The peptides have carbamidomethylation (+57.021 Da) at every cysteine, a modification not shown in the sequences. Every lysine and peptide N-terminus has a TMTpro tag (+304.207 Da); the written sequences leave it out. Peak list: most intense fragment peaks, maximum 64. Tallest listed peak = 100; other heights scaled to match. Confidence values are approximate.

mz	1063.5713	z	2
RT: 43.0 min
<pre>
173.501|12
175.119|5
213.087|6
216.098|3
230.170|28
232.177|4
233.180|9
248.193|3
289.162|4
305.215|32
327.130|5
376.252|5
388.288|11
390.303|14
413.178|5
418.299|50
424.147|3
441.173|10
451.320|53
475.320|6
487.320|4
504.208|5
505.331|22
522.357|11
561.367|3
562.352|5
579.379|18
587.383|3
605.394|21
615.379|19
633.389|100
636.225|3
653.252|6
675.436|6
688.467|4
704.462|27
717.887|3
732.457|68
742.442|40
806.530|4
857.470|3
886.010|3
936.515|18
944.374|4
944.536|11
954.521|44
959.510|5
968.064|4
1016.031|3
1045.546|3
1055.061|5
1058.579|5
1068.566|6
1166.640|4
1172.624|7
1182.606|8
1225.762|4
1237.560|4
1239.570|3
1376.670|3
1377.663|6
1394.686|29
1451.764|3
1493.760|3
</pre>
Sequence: LSQVPDNNPDYQK
How sure: 99%
Mods: only the fixed ones | Monoisotopic mass: 2125.1301 Da | Matched intensity: 80% | Backbone bonds with an ion: 11 of 12 | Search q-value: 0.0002 | Protein match: Lanosterol synthase (Lss, P48450) | Location: 421-433 | Precursor neutral mass: 2125.128 Da | Order not fixed by the main ion series: P5-D6
Fragment ions: int PD 213.087 | int SQ 216.098 | intact tag 305.215 | int PDN 327.130 | a1 390.303 | b1 418.299 | int PDNN 441.173 | y1 451.320 | b2-H2O 487.320 | int PDYQ 504.208 | b2 505.331 | y2-H2O 561.367 | y2-NH3 562.352 | y2 579.379 | a3 605.394 | b3-H2O 615.379 | b3 633.389 | int PDNNPD 653.252 | a4 704.462 | b4 732.457 | y3 742.442 | y4 857.470 | y5-H2O 936.515 | b6 944.536 | y5 954.521 | parent-NH3(2+) 1055.061 | b7 1058.579 | y6 1068.566 | b8 1172.624 | y7 1182.606 | y9-H2O 1376.670 | y9-NH3 1377.663 | y9 1394.686 | y10 1493.760

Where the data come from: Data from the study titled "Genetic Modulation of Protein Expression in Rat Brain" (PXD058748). Species of origin: Rattus norvegicus. Proteins were digested with trypsin. Which instrument and fragmentation? Orbitrap Fusion and HCD.